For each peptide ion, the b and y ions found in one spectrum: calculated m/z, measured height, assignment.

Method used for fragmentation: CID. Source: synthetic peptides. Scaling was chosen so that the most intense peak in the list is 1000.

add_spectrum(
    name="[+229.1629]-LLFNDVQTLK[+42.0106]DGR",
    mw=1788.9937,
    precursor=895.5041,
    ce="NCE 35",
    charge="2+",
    peaks=[(343.254, 310, "b1"), (347.167, 20, "y3"), (430.235, 20, "y7++"), (456.338, 390, "b2"), (517.273, 70, "y4"), (603.407, 150, "b3"), (630.357, 80, "y5"), (717.450, 120, "b4"), (731.405, 100, "y6"), (808.448, 20, "b12++"), (832.477, 1000, "b5"), (859.463, 100, "y7"), (931.545, 170, "b6"), (958.532, 910, "y8"), (1059.604, 140, "b7"), (1073.559, 120, "y9"), (1160.651, 90, "b8"), (1187.601, 310, "y10"), (1273.735, 110, "b9"), (1334.670, 490, "y11"), (1443.841, 70, "b10"), (1447.754, 380, "y12"), (1558.868, 510, "b11"), (1615.889, 30, "b12")]
)

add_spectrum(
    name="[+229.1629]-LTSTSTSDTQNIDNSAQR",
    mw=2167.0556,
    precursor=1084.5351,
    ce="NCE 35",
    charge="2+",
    peaks=[(343.254, 90, "b1"), (374.215, 10, "y3"), (444.302, 90, "b2"), (461.247, 70, "y4"), (531.334, 110, "b3"), (575.290, 890, "y5"), (631.292, 10, "y11++"), (632.382, 140, "b4"), (674.808, 20, "y12++"), (690.317, 180, "y6"), (719.414, 130, "b5"), (803.401, 80, "y7"), (819.372, 10, "y15++"), (820.461, 120, "b6"), (907.493, 90, "b7"), (913.412, 30, "y17++"), (917.444, 180, "y8"), (1022.520, 970, "b8"), (1045.502, 50, "y9"), (1123.568, 60, "b9"), (1146.550, 1000, "y10"), (1251.627, 140, "b10"), (1261.577, 150, "y11"), (1348.609, 190, "y12"), (1365.670, 130, "b11"), (1449.656, 120, "y13"), (1478.754, 170, "b12"), (1536.688, 150, "y14"), (1593.781, 550, "b13"), (1637.736, 80, "y15"), (1707.823, 110, "b14"), (1724.768, 100, "y16"), (1825.816, 180, "y17"), (1865.893, 20, "b16"), (1993.951, 70, "b17")]
)

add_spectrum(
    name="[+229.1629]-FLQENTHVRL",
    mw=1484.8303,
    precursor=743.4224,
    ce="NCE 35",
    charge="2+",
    peaks=[(288.203, 33, "y2"), (377.239, 267, "b1"), (387.271, 33, "y3"), (490.323, 200, "b2"), (524.330, 100, "y4"), (550.290, 333, "b7++"), (599.825, 133, "b8++"), (618.381, 233, "b3"), (625.378, 100, "y5"), (677.875, 1000, "b9++"), (747.424, 100, "b4"), (861.467, 133, "b5"), (868.464, 167, "y7"), (962.514, 233, "b6"), (996.522, 333, "y8"), (1099.573, 133, "b7"), (1109.606, 400, "y9"), (1198.642, 100, "b8")]
)

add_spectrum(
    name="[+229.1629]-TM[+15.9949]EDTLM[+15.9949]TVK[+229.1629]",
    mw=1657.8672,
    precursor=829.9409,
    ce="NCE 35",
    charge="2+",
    peaks=[(331.218, 130, "b1"), (376.276, 761, "y1"), (475.344, 217, "y2"), (478.253, 65, "b2"), (576.392, 261, "y3"), (607.296, 130, "b3"), (722.323, 1000, "b4"), (723.427, 543, "y4"), (836.511, 43, "y5"), (936.455, 239, "b6"), (937.559, 913, "y6"), (1052.586, 196, "y7"), (1083.490, 152, "b7"), (1181.629, 22, "y8"), (1184.538, 65, "b8"), (1283.606, 239, "b9"), (1328.664, 43, "y9")]
)

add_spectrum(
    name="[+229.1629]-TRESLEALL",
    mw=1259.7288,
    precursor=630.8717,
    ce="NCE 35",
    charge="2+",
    peaks=[(245.186, 40, "y2"), (331.218, 10, "b1"), (352.200, 40, "b4++"), (408.742, 80, "b5++"), (445.266, 30, "y4"), (465.766, 30, "y8++"), (473.264, 540, "b6++"), (487.319, 40, "b2"), (508.782, 920, "b7++"), (565.324, 1000, "b8++"), (616.362, 70, "b3"), (703.394, 10, "b4"), (816.478, 40, "b5"), (930.525, 20, "y8"), (945.520, 130, "b6"), (1016.557, 300, "b7"), (1129.641, 60, "b8")]
)